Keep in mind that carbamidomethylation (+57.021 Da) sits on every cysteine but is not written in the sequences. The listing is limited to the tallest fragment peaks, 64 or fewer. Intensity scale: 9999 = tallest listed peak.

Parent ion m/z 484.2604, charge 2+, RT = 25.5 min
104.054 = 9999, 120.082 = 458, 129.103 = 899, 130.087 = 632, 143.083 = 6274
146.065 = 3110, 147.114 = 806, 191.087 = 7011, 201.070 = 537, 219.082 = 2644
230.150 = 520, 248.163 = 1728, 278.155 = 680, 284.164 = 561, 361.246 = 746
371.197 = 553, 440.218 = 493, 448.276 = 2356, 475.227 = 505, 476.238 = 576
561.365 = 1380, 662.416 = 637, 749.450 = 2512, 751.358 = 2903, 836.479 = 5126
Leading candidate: MSSTLSLTK [99%]
Molecular formula: C40H74N10O15S
Theoretical neutral mass: 966.5056 Da
Backbone bonds with an ion: 8 of 8
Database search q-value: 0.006
Observed mass: 966.506 Da
Specificity: one end was not made by the enzyme
Order not fixed by the main ion series: none
Fragment assignments: 104.05 imm. M, 129.10 y1-H2O, 130.09 y1-NH3, 147.11 y1, 191.09 a2, 201.07 b2-H2O, 219.08 b2, 230.15 y2-H2O, 248.16 y2, 361.25 y3, 448.28 y4, 561.37 y5, 662.42 y6, 749.45 y7, 836.48 y8

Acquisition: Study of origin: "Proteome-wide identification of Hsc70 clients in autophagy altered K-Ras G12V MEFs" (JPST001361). Sample organism: Mus musculus. Hsc70 co-immunoprecipitation from MEF lysates, followed by nano-LC-MS/MS on a Q Exactive. Enzymatic digestion was performed using trypsin. MS instrument: Q Exactive.